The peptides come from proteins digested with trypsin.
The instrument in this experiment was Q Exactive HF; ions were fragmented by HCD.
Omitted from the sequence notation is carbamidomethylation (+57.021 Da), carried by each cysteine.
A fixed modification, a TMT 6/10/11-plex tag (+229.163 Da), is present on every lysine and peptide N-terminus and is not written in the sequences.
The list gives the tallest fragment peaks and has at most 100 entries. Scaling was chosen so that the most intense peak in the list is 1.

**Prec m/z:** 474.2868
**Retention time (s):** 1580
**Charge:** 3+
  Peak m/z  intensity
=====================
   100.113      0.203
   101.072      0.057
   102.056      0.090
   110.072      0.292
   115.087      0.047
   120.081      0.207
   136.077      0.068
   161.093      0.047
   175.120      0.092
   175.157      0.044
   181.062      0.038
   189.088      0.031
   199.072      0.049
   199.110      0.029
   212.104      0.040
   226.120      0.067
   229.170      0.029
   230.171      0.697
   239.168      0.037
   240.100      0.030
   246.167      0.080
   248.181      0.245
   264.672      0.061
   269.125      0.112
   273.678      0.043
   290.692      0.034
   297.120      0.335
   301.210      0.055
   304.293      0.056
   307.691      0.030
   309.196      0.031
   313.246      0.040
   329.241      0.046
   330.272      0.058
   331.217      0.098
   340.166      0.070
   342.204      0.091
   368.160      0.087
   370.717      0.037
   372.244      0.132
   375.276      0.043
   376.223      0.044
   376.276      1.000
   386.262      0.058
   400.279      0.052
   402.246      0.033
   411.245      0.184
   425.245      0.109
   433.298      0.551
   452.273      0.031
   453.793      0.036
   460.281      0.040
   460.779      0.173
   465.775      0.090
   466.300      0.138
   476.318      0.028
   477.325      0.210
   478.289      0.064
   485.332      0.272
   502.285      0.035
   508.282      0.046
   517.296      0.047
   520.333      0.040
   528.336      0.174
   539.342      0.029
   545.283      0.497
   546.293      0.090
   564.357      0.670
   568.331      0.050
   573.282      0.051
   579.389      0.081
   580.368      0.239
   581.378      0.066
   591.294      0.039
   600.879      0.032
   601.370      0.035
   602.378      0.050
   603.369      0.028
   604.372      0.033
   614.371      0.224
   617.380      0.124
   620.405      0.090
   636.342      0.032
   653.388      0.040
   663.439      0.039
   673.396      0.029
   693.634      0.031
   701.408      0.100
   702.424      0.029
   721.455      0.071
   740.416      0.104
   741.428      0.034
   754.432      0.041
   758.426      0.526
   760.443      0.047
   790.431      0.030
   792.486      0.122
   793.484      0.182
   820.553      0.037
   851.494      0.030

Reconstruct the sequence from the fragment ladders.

The 3+ precursor ion, m/z 474.2868, has neutral mass 1419.839 Da.

y ladder as read from the C-terminus, with water plus a proton (19.018) as the base:
y1 376.276: +357.258 = K(+229.16)
y2 477.325: +101.049 = T
y3 564.357: +87.032 = S
Remainder from the last y ion to MH+: 856.49 = a stretch that the mass alone does not identify

b series, N-terminal residue first, counted from a proton (1.007):
b1 301.210: +300.203 = A with the terminal +229.16
b2 372.244: +71.034 = A
b3 485.332: +113.088 = L/I
b4 614.371: +129.039 = E
b5 701.408: +87.037 = S
b6 758.426: +57.018 = G

b 758.426 plus y 564.357 differs from the neutral mass plus two protons by 99.07 = V

Calculated mass 1419.834 Da; matched peptide AALESGVSTK. The steps do not tell L from I, so the letters chosen there are not shown by the ladders.

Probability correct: 99%
Explained peaks: 376.276 y1, 230.171 cleaved tag, 564.357 y3, 758.426 b6, 485.332 b3, 614.371 b4, 477.325 y2, 372.244 b2, 740.416 b6-H2O, 701.408 b5, 102.056 imm E, 301.210 b1, 273.678 y3-H2O²⁺, 239.168 y2²⁺, 702.424 y5-H2O